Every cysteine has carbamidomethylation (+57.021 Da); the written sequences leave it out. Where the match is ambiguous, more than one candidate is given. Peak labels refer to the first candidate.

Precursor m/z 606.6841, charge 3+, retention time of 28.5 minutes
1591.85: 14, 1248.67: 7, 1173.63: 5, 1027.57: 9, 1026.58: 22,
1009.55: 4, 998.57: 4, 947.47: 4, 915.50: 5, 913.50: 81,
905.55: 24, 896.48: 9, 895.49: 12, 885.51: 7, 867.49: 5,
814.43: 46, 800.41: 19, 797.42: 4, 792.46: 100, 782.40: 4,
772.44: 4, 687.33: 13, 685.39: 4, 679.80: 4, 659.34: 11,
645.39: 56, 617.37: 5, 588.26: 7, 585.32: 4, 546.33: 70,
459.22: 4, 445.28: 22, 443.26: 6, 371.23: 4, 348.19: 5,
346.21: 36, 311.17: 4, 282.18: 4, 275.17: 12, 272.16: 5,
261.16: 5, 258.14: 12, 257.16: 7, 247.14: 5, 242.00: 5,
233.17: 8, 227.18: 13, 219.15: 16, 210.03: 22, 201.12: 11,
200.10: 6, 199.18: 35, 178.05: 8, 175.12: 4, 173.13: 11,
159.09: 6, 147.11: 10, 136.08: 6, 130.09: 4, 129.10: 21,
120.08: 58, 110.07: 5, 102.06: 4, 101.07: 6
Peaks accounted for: no assignments
Suggested sequence: unidentified

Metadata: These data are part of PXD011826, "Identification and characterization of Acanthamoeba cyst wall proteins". The sample was sourced from Acanthamoeba castellanii str. Neff. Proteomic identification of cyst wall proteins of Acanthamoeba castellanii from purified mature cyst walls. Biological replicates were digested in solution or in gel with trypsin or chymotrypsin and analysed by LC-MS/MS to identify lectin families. Conditions of this sample: strain: Neff; material: purified mature cyst walls. Enzymatic digestion was performed using trypsin.